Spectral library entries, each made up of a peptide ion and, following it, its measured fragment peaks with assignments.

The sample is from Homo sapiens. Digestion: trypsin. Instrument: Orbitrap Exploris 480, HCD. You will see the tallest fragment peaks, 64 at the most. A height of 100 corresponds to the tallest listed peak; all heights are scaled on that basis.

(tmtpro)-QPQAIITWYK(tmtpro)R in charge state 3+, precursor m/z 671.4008
433.272;100.00 b1
790.466;72.64 y10 2+
323.224;63.73
305.214;58.68 tag ion
1579.928;58.68 y10
120.081;57.12
175.119;48.21 y1
230.170;44.69
928.540;42.88
451.319;41.75
110.071;40.99
476.263;34.01
136.075;33.00 Imm-Y
926.533;29.50
1425.809;28.84
1170.694;28.00 y6
1057.609;27.50 y5
1703.956;25.57
729.421;24.36 b4
405.277;23.30 a1
1423.806;22.78
233.180;22.67
928.041;22.24
1062.543;21.97
297.155;21.12 PQA internal
370.224;19.56
226.118;19.38
1699.948;19.29
802.387;18.48
388.288;18.20
926.032;17.45
159.091;16.82 Imm-W
489.334;16.60
747.420;16.20
951.521;16.14
410.238;15.90 PQAI internal
1419.796;15.42
440.282;15.40
376.250;14.71
842.504;14.53 b5
272.171;14.30
618.376;14.27
1119.600;14.07
553.297;13.96
1354.814;13.80 y8
279.133;13.23
658.383;12.42 b3
1283.786;11.40 y7
329.696;11.24
112.076;11.18
1422.812;11.08
321.210;10.87
921.032;10.68
653.385;10.64
201.123;10.48
115.087;10.40
791.387;10.21
1691.937;9.45
1697.945;9.30
753.462;9.11 y3-NH3
628.342;9.07
1689.926;8.89
475.321;8.61
956.570;8.46 y4
Certainty: 0.99

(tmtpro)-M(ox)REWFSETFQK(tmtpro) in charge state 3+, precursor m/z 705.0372
683.704;100.00 precursor-CH4SO 3+
944.985;82.84
451.318;52.78 y1
944.485;41.61
323.224;36.78
120.080;32.53 Imm-F
579.376;27.41 y2
230.169;23.19
726.444;21.21 y3
305.213;17.58 tag ion
827.492;16.67 y4
233.179;13.73
562.349;12.93 y2-NH3
935.974;12.29
611.810;11.79
1728.825;11.39
245.674;11.33
662.334;10.92
976.984;10.59
800.398;10.41
159.091;10.39 Imm-W
1222.614;9.73 b7-CH4SO
1726.827;9.73
1442.740;9.35
1043.565;9.23 y6
979.489;8.98
799.897;8.61
1738.865;8.47
968.505;8.38
842.445;8.24
648.336;8.18
523.334;8.07
910.471;7.76
909.468;7.61
831.426;7.61 y10 2+
1734.846;7.40
110.071;7.35
872.949;7.14
656.367;7.07
597.813;7.04
136.075;6.99
720.364;6.91 b3-NH3
388.286;6.77
1194.620;6.63
1323.663;6.59 b8-CH4SO
1598.787;6.59 b10-CH4SO
678.032;6.56
735.867;6.45
1045.660;6.38
564.402;6.31
808.903;6.31
1470.731;6.19 b9-CH4SO
908.966;6.18
403.234;6.12
956.534;6.10 y5
1570.793;5.89
509.337;5.72
958.983;5.64
221.127;5.58
908.602;5.53
671.382;5.45
276.215;5.37
967.476;5.24
831.939;5.13
Certainty: 0.99